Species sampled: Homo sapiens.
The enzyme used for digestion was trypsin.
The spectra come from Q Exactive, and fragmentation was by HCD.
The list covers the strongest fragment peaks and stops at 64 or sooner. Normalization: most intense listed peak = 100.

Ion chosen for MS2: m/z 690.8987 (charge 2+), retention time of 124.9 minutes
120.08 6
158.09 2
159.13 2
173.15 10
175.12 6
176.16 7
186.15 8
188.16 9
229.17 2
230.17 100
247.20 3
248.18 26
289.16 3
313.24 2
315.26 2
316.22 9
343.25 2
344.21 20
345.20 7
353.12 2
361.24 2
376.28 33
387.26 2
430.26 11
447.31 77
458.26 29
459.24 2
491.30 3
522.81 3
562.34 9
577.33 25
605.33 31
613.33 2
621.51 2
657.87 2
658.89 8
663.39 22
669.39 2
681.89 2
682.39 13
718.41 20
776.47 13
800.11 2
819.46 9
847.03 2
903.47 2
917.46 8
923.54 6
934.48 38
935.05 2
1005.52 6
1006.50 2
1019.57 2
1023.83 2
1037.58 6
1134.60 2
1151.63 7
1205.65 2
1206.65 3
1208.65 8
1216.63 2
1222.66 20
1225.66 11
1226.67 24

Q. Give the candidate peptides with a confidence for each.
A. [TMT6plex]-NNFLTDAK[TMT6plex]
Reliability: confident, 99%

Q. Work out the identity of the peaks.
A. 376.28 [y1], 447.31 [y2], 562.34 [y3], 663.39 [y4], 776.47 [y5], 923.54 [y6], 1037.58 [y7], 344.21 [b1], 458.26 [b2], 605.33 [b3], 718.41 [b4], 819.46 [b5], 934.48 [b6], 1005.52 [b7], 1019.57 [y7-H2O], 917.46 [b6-NH3], 316.22 [a1], 430.26 [a2], 577.33 [a3], 681.89 [precursor-H2O++], 682.39 [precursor-NH3++], 120.08 [imm. F], 230.17 [whole tag]